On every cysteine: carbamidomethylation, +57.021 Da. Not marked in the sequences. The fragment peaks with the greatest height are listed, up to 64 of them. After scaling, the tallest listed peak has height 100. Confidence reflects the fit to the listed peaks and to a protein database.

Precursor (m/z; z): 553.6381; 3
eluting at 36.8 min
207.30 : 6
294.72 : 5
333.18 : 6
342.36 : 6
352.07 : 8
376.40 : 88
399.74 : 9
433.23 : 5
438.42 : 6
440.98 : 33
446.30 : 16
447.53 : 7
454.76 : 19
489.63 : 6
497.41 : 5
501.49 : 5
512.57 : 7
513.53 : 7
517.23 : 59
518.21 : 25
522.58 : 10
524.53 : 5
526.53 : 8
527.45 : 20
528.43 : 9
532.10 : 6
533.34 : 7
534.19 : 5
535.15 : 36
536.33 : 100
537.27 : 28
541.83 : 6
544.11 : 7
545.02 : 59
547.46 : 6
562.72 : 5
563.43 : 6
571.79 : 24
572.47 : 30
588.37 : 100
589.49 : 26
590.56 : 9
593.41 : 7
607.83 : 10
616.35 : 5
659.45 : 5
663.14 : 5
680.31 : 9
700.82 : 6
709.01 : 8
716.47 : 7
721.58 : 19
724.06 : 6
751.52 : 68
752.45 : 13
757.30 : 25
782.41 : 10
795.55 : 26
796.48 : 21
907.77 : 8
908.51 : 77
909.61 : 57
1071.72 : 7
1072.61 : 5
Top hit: LPQVLEDLYAADLAK
Confidence: 99%
PTMs: none
Mass error: -0.1 ppm
Share of listed intensity explained: 64%
Protein match: Secondary thiamine-phosphate synthase enzyme YjbQ (B2M23_00690, A0AAC9W1R0)
Residues: 141-155
Organism: Eubacterium limosum
Observed mass: 1657.892 Da
Residues whose order the peaks leave open: L1-V4, L5-E6, D12-L13
Matched peaks:
y_4 446.30
y_5 +A 517.23
y_6 +A 588.37
y_6++ 294.72
y_7 +Y 751.52
y_7++ 376.40
b_4 438.42
b_6 +LE 680.31
b_7 +D 795.55
b_8 +L 908.51
b_8++ 454.76
b_9 +Y 1071.72
b_9++ 536.33
b_10++ +A 571.79
b_13++ +ADL 721.58
b_14++ +A 757.30
b_5-H2O 533.34
b_9-H2O++ 527.45
y_5 M+1 518.21
y_6 M+1 589.49
y_7 M+1 752.45
b_8 M+1 909.61
b_9 M+1 1072.61

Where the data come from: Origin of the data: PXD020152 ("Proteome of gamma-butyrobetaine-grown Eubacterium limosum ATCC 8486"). Source species: Eubacterium limosum. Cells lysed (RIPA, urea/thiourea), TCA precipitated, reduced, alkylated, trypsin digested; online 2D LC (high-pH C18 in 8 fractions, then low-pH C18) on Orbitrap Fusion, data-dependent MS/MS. Sample conditions: strain: ATCC 8486; genome: CP019962.1; material: cells; treatment: gamma-butyrobetaine as growth substrate; dose: 50 mM; medium: defined anaerobic low salt medium. The protease here was trypsin. Source instrument: Orbitrap Fusion. Low-resolution MS/MS; allow 0.5 m/z on fragment masses.